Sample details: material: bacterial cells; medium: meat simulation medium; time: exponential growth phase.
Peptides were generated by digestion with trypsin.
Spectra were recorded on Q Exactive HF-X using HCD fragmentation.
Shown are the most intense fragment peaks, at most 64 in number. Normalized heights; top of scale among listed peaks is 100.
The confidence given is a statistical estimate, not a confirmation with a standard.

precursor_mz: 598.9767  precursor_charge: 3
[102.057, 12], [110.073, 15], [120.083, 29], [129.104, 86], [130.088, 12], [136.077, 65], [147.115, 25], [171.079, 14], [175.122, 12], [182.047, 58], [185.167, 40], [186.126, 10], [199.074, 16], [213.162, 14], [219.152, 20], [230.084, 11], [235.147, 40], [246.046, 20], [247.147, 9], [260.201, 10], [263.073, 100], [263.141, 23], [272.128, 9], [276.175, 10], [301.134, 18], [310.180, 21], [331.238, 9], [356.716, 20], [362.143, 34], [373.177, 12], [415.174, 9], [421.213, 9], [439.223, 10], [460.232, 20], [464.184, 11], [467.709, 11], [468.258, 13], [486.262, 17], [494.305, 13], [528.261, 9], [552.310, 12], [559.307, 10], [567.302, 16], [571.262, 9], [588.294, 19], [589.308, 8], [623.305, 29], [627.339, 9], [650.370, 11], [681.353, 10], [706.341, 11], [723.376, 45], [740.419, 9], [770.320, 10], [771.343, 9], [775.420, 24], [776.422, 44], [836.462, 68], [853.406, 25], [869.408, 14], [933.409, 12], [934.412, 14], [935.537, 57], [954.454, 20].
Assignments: {"y1+ +K": 147.115, "y2+ +Y": 310.180, "y3+ +E": 439.223, "y4+ +I": 552.310, "y5+ +E": 681.353, "y7+ +GD": 853.406, "y8+ +T": 954.454, "y13+++": 528.261, "b2+ +VL": 213.162, "b5+ +YHN": 627.339, "b6+ +L": 740.419, "y1-H2O+": 129.104, "y1-NH3+": 130.088, "y3-H2O+": 421.213, "a2+": 185.167, "imm. E": 102.057, "imm. H": 110.073, "imm. Y": 136.077}
Ranking:
- VLYHNLTTGDEIEYK, confident
Molecular formula: C81H123N19O27 | Theoretical neutral mass: 1793.8836 Da | Explained intensity: 29% | Bonds covered: 10 of 14 | Protein: Peptidase (CNY62_04240, A0A1D2LLK9) | Protein positions: 212-226 | Species: Brochothrix thermosphacta | Residues whose order the peaks leave open: V1-L2, Y3-N5, G9-D10